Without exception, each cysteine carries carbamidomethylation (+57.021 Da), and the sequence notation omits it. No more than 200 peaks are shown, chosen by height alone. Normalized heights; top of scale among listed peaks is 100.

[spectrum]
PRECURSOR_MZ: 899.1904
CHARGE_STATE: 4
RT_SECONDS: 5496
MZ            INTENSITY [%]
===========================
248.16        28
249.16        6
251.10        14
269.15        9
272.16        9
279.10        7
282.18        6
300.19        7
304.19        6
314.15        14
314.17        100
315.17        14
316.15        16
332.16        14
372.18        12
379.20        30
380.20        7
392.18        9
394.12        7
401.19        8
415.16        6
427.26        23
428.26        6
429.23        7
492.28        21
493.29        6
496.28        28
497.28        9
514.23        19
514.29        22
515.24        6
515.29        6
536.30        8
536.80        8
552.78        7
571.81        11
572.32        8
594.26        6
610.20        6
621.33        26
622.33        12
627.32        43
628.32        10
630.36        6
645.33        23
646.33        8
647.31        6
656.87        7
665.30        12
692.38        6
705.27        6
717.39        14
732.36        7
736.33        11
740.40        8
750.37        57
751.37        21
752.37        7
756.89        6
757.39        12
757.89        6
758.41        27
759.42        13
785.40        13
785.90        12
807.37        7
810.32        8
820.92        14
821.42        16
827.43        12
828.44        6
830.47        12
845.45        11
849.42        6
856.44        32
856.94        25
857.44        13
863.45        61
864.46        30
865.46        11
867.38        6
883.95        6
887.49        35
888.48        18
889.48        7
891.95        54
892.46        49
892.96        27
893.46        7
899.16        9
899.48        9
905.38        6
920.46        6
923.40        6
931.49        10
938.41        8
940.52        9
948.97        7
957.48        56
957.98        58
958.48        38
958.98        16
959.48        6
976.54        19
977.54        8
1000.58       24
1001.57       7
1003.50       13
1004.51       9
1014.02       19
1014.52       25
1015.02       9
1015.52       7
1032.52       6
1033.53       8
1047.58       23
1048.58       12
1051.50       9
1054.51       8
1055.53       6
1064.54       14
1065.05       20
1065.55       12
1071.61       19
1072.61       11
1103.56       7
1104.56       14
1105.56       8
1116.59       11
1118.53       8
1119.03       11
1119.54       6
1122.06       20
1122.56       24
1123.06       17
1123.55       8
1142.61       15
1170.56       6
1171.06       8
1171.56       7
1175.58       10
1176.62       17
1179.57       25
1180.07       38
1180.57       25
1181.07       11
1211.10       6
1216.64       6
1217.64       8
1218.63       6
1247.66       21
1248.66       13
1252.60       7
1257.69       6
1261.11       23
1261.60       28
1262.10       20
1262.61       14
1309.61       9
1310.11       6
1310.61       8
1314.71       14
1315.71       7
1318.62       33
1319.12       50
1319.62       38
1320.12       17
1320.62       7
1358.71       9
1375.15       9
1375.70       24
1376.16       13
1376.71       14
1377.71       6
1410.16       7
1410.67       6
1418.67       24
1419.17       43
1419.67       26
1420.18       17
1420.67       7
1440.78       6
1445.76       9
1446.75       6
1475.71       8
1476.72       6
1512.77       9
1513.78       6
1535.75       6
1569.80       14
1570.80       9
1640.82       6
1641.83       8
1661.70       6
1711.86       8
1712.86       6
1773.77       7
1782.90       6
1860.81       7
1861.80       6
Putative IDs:
1. DVVLSMISLDYDDTLMAAAGHQAEAILEEIMTK [0.99]
PTMs: none | Calculated mass: 3592.7351 Da | Share of listed intensity explained: 73% | Source protein: Uptake hydrogenase small subunit (hoxK, P31892) | Taxon: Cupriavidus necator
Assignments:
b(3)+: 314.17
y(7)+: 863.45
y(18)++ 13C: 957.98
y(6)+: 750.37
y(18)++: 957.48
y(17)++: 891.95
y(24)++ 13C: 1319.12
y(17)++ 13C: 892.46
b(6)-H2O+: 627.32
y(26)++ 13C: 1419.17
y(24)++ 13C2: 1319.62
y(22)++ 13C: 1180.07
y(18)++ 13C2: 958.48
y(24)++: 1318.62
y(16)++: 856.44
y(3)+: 379.20
y(7)+ 13C: 864.46
b(5)-H2O+: 496.28
y(2)+: 248.16
y(23)++ 13C: 1261.60
y(17)++ 13C2: 892.96
b(7)+: 758.41
y(5)+: 621.33
y(26)++ 13C2: 1419.67
y(22)++: 1179.57
y(22)++ 13C2: 1180.57
y(16)++ 13C: 856.94
y(19)++ 13C: 1014.52
y(21)++ 13C: 1122.56
y(26)++: 1418.67
b(4)+: 427.26
y(9)+: 1047.58
b(6)+: 645.33
y(23)++: 1261.11
b(5)+: 514.29
y(11)+: 1247.66
y(6)+ 13C: 751.37
y(4)+: 492.28
y(20)++ 13C: 1065.05
y(23)++ 13C2: 1262.10
y(21)++: 1122.06
y(19)++: 1014.02
y(8)+: 976.54
y(21)++ 13C2: 1123.06
y(10)+: 1176.62
y(24)++ 13C3: 1320.12
y(26)++ 13C3: 1420.18
SLD internal: 316.15
y(15)++ 13C: 821.42
y(18)++ 13C3: 958.98
DY-CO internal: 251.10
LSM internal: 332.16
b(3)+ 13C: 315.17
y(15)++: 820.92
y(20)++: 1064.54
LSM-H2O internal: 314.15
y(14)+: 1569.80
y(14)++: 785.40
y(16)++ 13C2: 857.44
y(11)+ 13C: 1248.66
b(7)+ 13C: 759.42
y(9)+ 13C: 1048.58
LEE internal: 372.18
y(5)+ 13C: 622.33
y(20)++ 13C2: 1065.55
y(14)++ 13C: 785.90
b(8)-H2O+: 827.43
b(8)+: 845.45
y(7)+ 13C2: 865.46
y(22)++ 13C3: 1181.07
b(6)-H2O+ 13C: 628.32
y(14)+ 13C: 1570.80
b(9)-H2O+: 940.52
y(13)+: 1512.77
b(25)++: 1309.61
y(25)++: 1375.15
LDY internal: 392.18
y(19)++ 13C2: 1015.02
b(5)-H2O+ 13C: 497.28
b(25)++ 13C2: 1310.61
y(8)+ 13C: 977.54
y(21)++ 13C3: 1123.55
y(22)-H2O++ 13C: 1171.06
b(6)+ 13C: 646.33
y(15)+ 13C: 1641.83
b(7)-H2O+: 740.40
y(16)+: 1711.86
y(26)-NH3++: 1410.16
y(6)+ 13C2: 752.37
DYD internal: 394.12
y(22)-H2O++ 13C2: 1171.56
DY internal: 279.10
y(19)++ 13C3: 1015.52
ISLD internal: 429.23
y(17)++ 13C3: 893.46
y(3)+ 13C: 380.20
y(18)-NH3++: 948.97
y(6)-H2O+: 732.36
VLS internal: 300.19
VLS-H2O internal: 282.18
y(15)+: 1640.82
b(5)+ 13C: 515.29
y(13)++: 756.89
y(22)-H2O++: 1170.56
b(8)-H2O+ 13C: 828.44
y(4)+ 13C: 493.29
b(4)+ 13C: 428.26
y(2)+ 13C: 249.16
y(16)+ 13C: 1712.86
y(13)+ 13C: 1513.78
b(25)++ 13C: 1310.11
y(17)+: 1782.90
y(26)-NH3++ 13C: 1410.67
Apparently also in the isolation window: VAFQVENVLAAVAAGWALGISNDLIR, charge 3, m/z 899.83; its peaks: y(5)+ 630.36, y(6)+ 717.39, y(7)+ 830.47, y(8)+ 887.49, y(9)+ 1000.58, y(10)+ 1071.61, b(11)+ 1142.61, y(11)+ 1257.69, y(12)+ 1314.71, b(15)+ 1440.78

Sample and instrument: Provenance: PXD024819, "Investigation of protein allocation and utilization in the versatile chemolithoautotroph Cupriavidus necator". The sample derives from Cupriavidus necator H16. The digestion used trypsin. Instrument: Q Exactive HF, HCD.